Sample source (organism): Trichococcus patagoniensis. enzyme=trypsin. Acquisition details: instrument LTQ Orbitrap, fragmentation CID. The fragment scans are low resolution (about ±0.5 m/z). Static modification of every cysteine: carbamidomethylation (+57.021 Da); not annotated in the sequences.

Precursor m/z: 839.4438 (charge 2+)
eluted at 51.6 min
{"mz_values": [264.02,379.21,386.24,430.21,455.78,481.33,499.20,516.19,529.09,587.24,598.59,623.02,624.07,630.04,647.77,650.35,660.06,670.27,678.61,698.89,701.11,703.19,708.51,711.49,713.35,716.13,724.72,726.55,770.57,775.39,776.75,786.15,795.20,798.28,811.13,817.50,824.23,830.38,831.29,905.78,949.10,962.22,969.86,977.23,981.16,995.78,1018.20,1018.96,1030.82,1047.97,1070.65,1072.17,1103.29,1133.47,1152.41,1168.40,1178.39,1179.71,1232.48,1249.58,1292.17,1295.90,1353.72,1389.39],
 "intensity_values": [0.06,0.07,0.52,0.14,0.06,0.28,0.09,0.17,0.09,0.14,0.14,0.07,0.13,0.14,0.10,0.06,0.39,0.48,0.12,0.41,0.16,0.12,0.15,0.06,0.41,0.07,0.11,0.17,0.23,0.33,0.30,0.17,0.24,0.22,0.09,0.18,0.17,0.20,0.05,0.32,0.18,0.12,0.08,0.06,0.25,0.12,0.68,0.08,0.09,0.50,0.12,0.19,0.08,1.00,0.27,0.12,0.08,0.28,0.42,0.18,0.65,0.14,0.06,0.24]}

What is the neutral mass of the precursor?
With 1.00728 as the proton mass, (m/z − 1.00728) × 2 = 1676.873 Da.

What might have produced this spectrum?
AGLGM(+15.99)VDGFLAMLPAAK [near certain, 98%]

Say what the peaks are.
y4 at 386.24 | y5 +L at 499.20 | y6 +M at 630.04 | y7 +A at 701.11 | y9^2 +FL at 481.33 | y10 +G at 1018.20 | y11 +D at 1133.47 | y12 +V at 1232.48 | y15^2 +LGM(+15.99) at 775.39 | b7 at 660.06 | b10 +GFL at 977.23 | b14 at 1389.39 | precursor-H2O^2 at 830.38

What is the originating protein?
Uracil phosphoribosyltransferase (upp, A0A2T5IN55), residues 74 to 90.